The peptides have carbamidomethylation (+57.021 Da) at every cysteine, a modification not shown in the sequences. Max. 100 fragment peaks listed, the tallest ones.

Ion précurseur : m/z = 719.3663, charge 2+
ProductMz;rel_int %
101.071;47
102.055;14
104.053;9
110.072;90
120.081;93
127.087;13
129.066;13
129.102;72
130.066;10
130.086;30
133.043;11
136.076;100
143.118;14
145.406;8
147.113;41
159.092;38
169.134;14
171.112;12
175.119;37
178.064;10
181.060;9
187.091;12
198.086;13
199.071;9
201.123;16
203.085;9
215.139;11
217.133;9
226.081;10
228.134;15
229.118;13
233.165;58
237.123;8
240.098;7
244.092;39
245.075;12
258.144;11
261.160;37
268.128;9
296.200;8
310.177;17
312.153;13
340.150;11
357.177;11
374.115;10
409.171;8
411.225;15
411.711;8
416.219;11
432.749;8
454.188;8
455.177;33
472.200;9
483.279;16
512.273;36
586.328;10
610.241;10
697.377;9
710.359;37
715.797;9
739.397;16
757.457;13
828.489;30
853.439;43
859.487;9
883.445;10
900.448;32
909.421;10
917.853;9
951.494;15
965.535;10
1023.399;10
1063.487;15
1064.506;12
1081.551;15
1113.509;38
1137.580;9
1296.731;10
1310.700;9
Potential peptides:
1. QDLDINNITTYK [near certain, 99%]
Chemical formula: C62H100N16O23; Calculated monoisotopic mass: 1436.7147 Da; Bond coverage: 9 of 11; Source protein: Calbindin (CALB1, P05937); Observed mass: 1436.718 Da; Residues the ladder does not order: Q1-D2, N7-I8
Annotation: 147.113: y1 | 310.177: y2 | 411.225: y3 | 512.273: y4 | 739.397: y6 | 853.439: y7 | 1081.551: y9 | 244.092: b2 | 357.177: b3 | 472.200: b4 | 129.102: y1-H2O | 130.086: y1-NH3 | 226.081: b2-H2O | 340.150: b3-NH3 | 454.188: b4-H2O | 455.177: b4-NH3 | 909.421: b8-NH3 | 101.071: a1 | 710.359: precursor-H2O++ | 136.076: imm(Y)

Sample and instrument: organism=Homo sapiens. Conditions of this sample: material: tumor tissue; clinical group: adamantinomatous craniopharyngioma. Protease: trypsin. Fragment spectra were generated by HCD and measured on Q Exactive Plus.